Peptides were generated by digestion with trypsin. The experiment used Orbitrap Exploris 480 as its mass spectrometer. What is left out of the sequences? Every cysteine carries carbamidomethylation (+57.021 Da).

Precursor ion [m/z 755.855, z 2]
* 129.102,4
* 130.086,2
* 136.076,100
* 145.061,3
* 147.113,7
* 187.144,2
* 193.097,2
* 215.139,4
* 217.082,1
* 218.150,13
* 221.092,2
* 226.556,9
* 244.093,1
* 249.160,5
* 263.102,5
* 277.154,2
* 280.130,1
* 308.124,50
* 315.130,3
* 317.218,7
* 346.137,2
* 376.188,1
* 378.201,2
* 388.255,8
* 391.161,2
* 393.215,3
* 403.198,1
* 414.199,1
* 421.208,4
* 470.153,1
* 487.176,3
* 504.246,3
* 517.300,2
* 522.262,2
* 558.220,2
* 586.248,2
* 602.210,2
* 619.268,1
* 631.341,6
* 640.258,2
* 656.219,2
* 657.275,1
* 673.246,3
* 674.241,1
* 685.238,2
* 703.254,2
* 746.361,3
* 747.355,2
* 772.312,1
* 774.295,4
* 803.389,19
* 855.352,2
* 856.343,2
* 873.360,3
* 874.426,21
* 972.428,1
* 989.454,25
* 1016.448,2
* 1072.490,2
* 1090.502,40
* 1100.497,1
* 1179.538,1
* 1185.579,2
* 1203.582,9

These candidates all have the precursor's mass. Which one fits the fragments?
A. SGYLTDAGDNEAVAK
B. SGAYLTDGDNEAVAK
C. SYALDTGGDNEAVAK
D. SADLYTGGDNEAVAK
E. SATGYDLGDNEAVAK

A fits best.

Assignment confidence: 99%
Annotated peaks:
m/z 129.102: y1-H2O
m/z 130.086: y1-NH3
m/z 136.076: Imm-Y
m/z 145.061: b2
m/z 147.113: y1
m/z 187.144: int LT-CO
m/z 193.097: int GY-CO
m/z 215.139: int LT
m/z 217.082: int TD
m/z 218.150: y2
m/z 221.092: int GY
m/z 244.093: int NE
m/z 249.160: int YL-CO
m/z 277.154: int YL
m/z 280.130: a3
m/z 308.124: b3
m/z 315.130: int NEA
m/z 317.218: y3
m/z 378.201: int YLT
m/z 388.255: y4
m/z 393.215: a4
m/z 403.198: b4-H2O
m/z 414.199: int NEAV
m/z 421.208: b4
m/z 504.246: b5-H2O
m/z 517.300: y5
m/z 619.268: b6-H2O
m/z 631.341: y6
m/z 746.361: y7
m/z 803.389: y8
m/z 874.426: y9
m/z 972.428: y10-NH3
m/z 989.454: y10
m/z 1072.490: y11-H2O
m/z 1090.502: y11
m/z 1185.579: y12-H2O
m/z 1203.582: y12